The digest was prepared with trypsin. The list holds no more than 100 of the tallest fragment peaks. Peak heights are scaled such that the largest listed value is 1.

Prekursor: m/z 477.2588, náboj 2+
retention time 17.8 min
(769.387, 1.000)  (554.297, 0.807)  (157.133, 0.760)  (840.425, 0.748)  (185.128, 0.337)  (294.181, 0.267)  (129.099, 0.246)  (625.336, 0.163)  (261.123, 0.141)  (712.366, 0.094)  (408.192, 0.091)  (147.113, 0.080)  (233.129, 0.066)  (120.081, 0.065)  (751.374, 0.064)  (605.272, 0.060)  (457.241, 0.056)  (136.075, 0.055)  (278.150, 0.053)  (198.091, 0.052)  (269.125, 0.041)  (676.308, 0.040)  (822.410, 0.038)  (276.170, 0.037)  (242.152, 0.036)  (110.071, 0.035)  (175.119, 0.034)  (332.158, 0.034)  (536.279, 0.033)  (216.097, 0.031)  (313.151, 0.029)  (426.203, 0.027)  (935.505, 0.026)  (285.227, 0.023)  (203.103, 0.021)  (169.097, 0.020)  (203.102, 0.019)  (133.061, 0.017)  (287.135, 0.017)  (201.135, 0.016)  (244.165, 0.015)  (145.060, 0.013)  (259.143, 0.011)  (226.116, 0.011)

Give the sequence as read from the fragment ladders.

The precursor ion at m/z 477.2588 carries charge 2+, so its neutral mass is 952.503 Da.

y series, read from the C-terminus, starting from water plus a proton (19.018):
y1 147.113: +128.095 = K
y2 294.181: +147.068 = F
y3 457.241: +163.060 = Y
y4 554.297: +97.056 = P
y5 625.336: +71.039 = A
y6 712.366: +87.030 = S
y7 769.387: +57.021 = G
y8 840.425: +71.038 = A
From: last y ion; to: whole peptide (MH+); difference: 113.09 = L/I

The b series goes from the N-terminus, and its starting value is a proton (1.007):
b2 185.128: +184.121 = possibly A + L/I
b3 242.152: +57.024 = G

The match is the peptide LAGSAPYFK. Its calculated mass is 952.502 Da. The mass differences alone cannot distinguish L from I.

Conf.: secure
Ion assignments:
ion	m/z
immonium F	120.081
immonium Y	136.075
int(GS)	145.060
y1	147.113
a2	157.133
int(AP)	169.097
b2	185.128
int(AGS)	216.097
int(PY-CO)	233.129
b3	242.152
int(PY)	261.123
y2-H2O	276.170
int(AGSA)	287.135
y2	294.181
int(GSAP)	313.151
int(APY)	332.158
int(PYF)	408.192
y3	457.241
y4	554.297
y5	625.336
y6	712.366
y7-H2O	751.374
y7	769.387
y8-H2O	822.410
y8	840.425